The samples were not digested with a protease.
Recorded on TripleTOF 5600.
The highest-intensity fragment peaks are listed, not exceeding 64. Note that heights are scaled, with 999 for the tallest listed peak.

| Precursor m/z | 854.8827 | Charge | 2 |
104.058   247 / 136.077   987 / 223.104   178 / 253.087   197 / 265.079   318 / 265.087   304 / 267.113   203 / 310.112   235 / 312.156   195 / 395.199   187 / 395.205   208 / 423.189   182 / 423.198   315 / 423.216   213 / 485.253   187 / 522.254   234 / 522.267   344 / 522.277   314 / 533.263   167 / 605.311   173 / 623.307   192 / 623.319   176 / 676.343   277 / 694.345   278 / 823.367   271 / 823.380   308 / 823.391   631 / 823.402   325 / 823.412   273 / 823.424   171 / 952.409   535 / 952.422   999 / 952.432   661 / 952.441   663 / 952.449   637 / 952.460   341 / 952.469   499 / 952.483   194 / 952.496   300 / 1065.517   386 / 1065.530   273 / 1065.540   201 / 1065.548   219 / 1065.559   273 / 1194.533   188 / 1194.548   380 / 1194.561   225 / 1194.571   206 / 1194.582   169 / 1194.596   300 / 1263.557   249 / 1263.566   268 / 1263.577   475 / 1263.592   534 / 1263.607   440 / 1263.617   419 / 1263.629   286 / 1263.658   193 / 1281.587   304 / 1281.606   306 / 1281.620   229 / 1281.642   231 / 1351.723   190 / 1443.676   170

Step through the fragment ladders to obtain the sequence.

The precursor m/z of 854.8827 at charge 2+ translates to a neutral mass of 1707.751 Da.

Start at 1.007 (a proton) and follow the b series from the N-terminus:
b2 253.087: +252.080 = possibly D + H
b3 310.112: +57.025 = G
b4 423.198: +113.086 = L/I
b5 522.267: +99.069 = V
b6 623.319: +101.052 = T
b7 694.345: +71.026 = A
b8 823.391: +129.046 = E
b9 952.441: +129.050 = E
b10 1065.517: +113.076 = L/I
b11 1194.561: +129.044 = E
b12 1281.587: +87.026 = S
Subtract the last b ion from the whole peptide (MH+, less water): 409.16 = a gap, left open

These singly charged ions give only part of the sequence: <252.080>GLVTAEELES<409.16>. Read L as L or I.

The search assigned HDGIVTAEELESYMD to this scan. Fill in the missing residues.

HD accounts for the 252.080 gap (calc. 252.086).
YMD accounts for the 409.16 gap (calc. 409.131).
Calculated mass 1707.730 Da; observed 1707.751 Da.

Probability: 99%
What each peak is: Y immonium 136.077, b(2) 253.087, y(2) 265.087, b(3) 310.112, a(4) 395.205, b(4) 423.198, b(5) 522.267, b(10)++ 533.263, b(6)-H2O 605.311, b(6) 623.319, b(7)-H2O 676.343, b(7) 694.345, b(8) 823.391, b(9) 952.441, b(10) 1065.517, b(11) 1194.561, b(12)-H2O 1263.592, b(12) 1281.587